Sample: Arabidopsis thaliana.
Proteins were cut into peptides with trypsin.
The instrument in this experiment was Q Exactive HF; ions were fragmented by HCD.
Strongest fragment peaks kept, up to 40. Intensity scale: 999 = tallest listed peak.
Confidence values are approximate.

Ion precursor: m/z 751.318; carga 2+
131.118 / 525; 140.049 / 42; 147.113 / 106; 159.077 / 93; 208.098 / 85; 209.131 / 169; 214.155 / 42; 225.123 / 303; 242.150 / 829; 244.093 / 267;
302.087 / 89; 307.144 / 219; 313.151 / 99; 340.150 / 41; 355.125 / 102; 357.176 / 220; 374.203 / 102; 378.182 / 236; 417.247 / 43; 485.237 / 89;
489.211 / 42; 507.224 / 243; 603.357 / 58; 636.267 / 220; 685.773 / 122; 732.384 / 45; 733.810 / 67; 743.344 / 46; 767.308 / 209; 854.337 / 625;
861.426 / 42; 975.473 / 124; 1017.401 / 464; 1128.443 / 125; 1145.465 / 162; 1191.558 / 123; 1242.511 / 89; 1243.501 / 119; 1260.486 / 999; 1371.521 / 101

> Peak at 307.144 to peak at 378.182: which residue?
They sit 71.038 apart, and that matches alanine (A) (residue mass 71.037).

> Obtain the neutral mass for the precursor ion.
Using (m/z − 1.00728) × 2, the mass is 1500.621 Da.

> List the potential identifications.
LQDQYSMEEAC[Carbamidomethyl]K
Confidence: very strong

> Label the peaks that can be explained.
[(147.113, "y1"), (307.144, "y2"), (378.182, "y3"), (507.224, "y4"), (636.267, "y5"), (767.308, "y6"), (854.337, "y7"), (1017.401, "y8"), (1145.465, "y9"), (1260.486, "y10"), (242.150, "b2"), (357.176, "b3"), (485.237, "b4"), (489.211, "y4-H2O"), (1128.443, "y9-NH3"), (1371.521, "y11-NH3"), (685.773, "y11-H2O++"), (225.123, "b2-NH3"), (340.150, "b3-NH3"), (214.155, "a2"), (244.093, "internal QD")]

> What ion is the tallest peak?
Assignment for m/z 1260.486: y10, i.e. the last 10 residues (DQYSMEEACK), charge 1+.